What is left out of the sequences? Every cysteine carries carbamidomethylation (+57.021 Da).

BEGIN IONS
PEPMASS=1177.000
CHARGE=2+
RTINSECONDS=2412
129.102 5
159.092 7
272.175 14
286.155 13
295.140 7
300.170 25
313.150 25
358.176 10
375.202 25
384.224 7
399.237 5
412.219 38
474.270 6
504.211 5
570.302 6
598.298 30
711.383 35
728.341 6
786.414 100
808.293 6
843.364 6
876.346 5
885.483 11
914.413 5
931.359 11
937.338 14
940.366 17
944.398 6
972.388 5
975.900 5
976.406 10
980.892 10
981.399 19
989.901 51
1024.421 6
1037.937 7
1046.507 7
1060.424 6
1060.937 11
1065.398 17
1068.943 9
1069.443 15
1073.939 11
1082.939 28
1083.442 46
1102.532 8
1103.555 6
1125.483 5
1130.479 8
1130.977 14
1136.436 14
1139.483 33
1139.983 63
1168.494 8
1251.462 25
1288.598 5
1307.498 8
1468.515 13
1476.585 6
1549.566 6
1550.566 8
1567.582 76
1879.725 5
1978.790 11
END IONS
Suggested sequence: MEKDSGCEGAADGCVPSQVWLG
Match confidence: confident
Could also be: -
Mods: only the fixed ones | Matched intensity: 84% | Measured neutral mass: 2351.985 Da | Residues the ladder does not order: M1-D4, S5-C7, G9-A10, G13-C14, P16-Q18
Peak annotations: y3 +WLG 375.202; y4 +V 474.270; y7 +PSQ 786.414; y8 +V 885.483; y10 +GC 1102.532; y12 +AD 1288.598; b4 504.211; b7 +SGC 808.293; b8 +E 937.338; b10 +GA 1065.398; b11 +A 1136.436; b12 +D 1251.462; b14 +GC 1468.515; b15 +V 1567.582; b18 +PSQ 1879.725; b18^2 940.366; b19 +V 1978.790; b19^2 989.901; b20^2 +W 1082.939; b21^2 +L 1139.483; b15-18 1549.566; b15-17 1550.566; b18-18^2 931.359; b19-18^2 980.892; b20-18^2 1073.939; b21-18^2 1130.479; b21-17^2 1130.977; precursor-17^2 1168.494; internal WL-28 272.175; internal VW 286.155; internal PSQ-18 295.140; internal WL 300.170; internal PSQ 313.150; internal VWL 399.237; internal VPSQ 412.219; internal PSQVW 598.298; internal PSQVWL 711.383; W immonium 159.092; b19-18^2 iso1 981.399; b20^2 iso1 1083.442; b21^2 iso1 1139.983

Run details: Recorded for this sample: run type: standard. Tandem mass spectra were obtained by HCD. Material: synthetic peptides.